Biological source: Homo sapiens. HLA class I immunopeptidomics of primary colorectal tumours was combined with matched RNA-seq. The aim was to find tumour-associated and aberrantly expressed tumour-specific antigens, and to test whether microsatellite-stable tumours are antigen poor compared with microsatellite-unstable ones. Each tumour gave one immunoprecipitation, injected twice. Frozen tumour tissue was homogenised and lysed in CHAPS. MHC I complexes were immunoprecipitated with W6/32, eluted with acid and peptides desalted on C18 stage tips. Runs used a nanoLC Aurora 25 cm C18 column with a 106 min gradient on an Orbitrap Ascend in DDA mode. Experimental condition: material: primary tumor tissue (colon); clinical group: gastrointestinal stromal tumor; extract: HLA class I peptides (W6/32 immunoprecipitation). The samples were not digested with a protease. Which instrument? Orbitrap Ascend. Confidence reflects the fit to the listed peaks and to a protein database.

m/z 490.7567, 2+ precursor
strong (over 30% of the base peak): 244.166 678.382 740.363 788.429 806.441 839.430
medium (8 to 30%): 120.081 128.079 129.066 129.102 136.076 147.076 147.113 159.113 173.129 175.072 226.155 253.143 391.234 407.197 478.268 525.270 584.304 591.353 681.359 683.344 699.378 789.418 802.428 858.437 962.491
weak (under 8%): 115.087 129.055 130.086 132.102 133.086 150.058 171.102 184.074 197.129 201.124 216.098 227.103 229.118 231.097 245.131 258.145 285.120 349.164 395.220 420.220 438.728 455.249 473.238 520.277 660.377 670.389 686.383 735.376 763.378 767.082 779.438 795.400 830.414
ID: SSQSLSFPK, 0.99
Precursor mass error: +1.4 ppm; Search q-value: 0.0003; Protein: BLOC-2 complex member HPS5 (HPS5, Q9UPZ3); Organism: Homo sapiens
Fragment matches:
* 678.38 = y6
* 806.44 = y7
* 788.43 = y7-18
* 244.17 = y2
* 789.42 = y7-17
* 478.27 = y4
* 591.35 = y5
* 147.08 = a2
* 173.13 = internal SL-28
* 129.10 = y1-18
* 391.23 = y3
* 120.08 = immonium F
* 175.07 = b2
* 226.16 = y2-18
* 147.11 = y1
* 660.38 = y6-18
* 216.10 = internal SQ
* 201.12 = internal SL
* 285.12 = b3-18
* 130.09 = y1-17
* 438.73 = y8-17^2+
* 245.13 = internal FP